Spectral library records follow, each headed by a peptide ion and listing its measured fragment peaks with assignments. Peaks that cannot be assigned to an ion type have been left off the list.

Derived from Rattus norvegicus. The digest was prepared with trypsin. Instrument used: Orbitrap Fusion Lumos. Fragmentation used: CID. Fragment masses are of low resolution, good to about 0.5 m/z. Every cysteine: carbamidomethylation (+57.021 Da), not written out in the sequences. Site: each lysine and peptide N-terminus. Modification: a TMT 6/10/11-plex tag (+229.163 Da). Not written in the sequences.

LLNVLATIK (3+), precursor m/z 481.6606
331.15 (2) "y4(2+)"
376.22 (29) "y1"
377.26 (5) "y1 isotope"
427.35 (15) "b6(2+)"
475.83 (100) "parent-H2O(3+)"
489.26 (4) "y2"
525.55 (41) "b8-H2O(2+)"
534.58 (21) "b8(2+)"
590.37 (5) "y3"
591.34 (2) "y3 isotope"
669.36 (2) "b4"
782.55 (2) "b5"
853.53 (2) "b6"
Est. probability: 95%

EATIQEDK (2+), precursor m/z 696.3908
331.18 (6) "a1"
359.16 (25) "b1"
376.27 (76) "y1"
377.15 (4) "y1 isotope"
402.16 (3) "a2"
430.27 (15) "b2"
491.23 (23) "y2"
503.29 (3) "a3"
513.26 (4) "b3-H2O"
531.25 (27) "b3"
620.35 (14) "y3"
621.20 (3) "y3 isotope"
626.33 (6) "b4-H2O"
644.33 (14) "b4"
645.30 (3) "b4 isotope"
687.46 (46) "parent-H2O(2+)"
730.45 (4) "y4-H2O"
731.39 (8) "y4-NH3"
748.38 (27) "y4"
772.42 (13) "b5"
861.48 (19) "y5"
901.47 (25) "b6"
962.54 (22) "y6"
1015.60 (4) "y7-H2O"
1016.47 (100) "b7"
1017.32 (10) "b7 isotope"
1033.59 (32) "y7"
1034.49 (8) "y7 isotope"
Est. probability: 99%